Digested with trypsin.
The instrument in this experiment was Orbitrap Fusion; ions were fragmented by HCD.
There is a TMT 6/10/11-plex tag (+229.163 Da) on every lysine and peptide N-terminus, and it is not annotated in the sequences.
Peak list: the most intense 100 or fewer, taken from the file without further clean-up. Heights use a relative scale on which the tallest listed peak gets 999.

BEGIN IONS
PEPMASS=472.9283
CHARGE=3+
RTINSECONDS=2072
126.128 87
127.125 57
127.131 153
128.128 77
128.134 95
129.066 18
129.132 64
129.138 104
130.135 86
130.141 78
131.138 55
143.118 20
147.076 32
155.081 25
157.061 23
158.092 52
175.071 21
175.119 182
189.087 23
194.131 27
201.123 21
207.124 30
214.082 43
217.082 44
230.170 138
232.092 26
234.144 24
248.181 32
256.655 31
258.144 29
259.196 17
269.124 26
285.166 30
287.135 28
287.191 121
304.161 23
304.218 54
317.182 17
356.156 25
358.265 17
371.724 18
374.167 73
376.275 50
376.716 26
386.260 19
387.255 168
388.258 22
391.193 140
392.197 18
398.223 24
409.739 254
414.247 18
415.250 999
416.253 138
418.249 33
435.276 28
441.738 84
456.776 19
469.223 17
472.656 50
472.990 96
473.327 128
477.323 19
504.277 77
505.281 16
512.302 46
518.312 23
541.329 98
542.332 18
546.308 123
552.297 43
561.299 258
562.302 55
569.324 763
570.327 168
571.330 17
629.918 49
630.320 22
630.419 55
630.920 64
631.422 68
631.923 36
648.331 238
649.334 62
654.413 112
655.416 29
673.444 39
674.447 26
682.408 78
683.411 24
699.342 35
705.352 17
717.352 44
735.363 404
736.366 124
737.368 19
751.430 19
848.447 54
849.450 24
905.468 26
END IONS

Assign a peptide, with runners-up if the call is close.
GQPGLSSGLSER
Confidence: high, 99%
Not ruled out: none in contention

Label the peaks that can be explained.
reporter (126.128); reporter (127.125); reporter (127.131); reporter (128.128); reporter (128.134); reporter (129.132); reporter (129.138); reporter (130.135); reporter (130.141); reporter (131.138); internal SS-28 (147.076); internal PG (155.081); internal SS-18 (157.061); y1-17 (158.092); internal SS (175.071); y1 (175.119); internal SE-28 (189.087); internal LS (201.123); internal SSG-18 (214.082); internal SE (217.082); whole tag (230.170); internal SSG (232.092); internal GLS (258.144); a1 (259.196); y2-17 (287.135); b1 (287.191); y2 (304.161); y3-17 (374.167); a2 (387.255); a2 isotope (388.258); y3 (391.193); y3 isotope (392.197); b2-17 (398.223); b2 (415.250); b2 isotope (416.253); y4 (504.277); y4 isotope (505.281); b3 (512.302); a4 (541.329); a4 isotope (542.332); b4-17 (552.297); y5 (561.299); y5 isotope (562.302); b4 (569.324); b4 isotope (570.327); b4 2nd isotope (571.330); y6-18 (630.320); y6 (648.331); y6 isotope (649.334); a5 (654.413); a5 isotope (655.416); b5 (682.408); b5 isotope (683.411); y7-18 (717.352); y7 (735.363); y7 isotope (736.366); y7 2nd isotope (737.368); b6-18 (751.430); y8 (848.447); y8 isotope (849.450); y9 (905.468)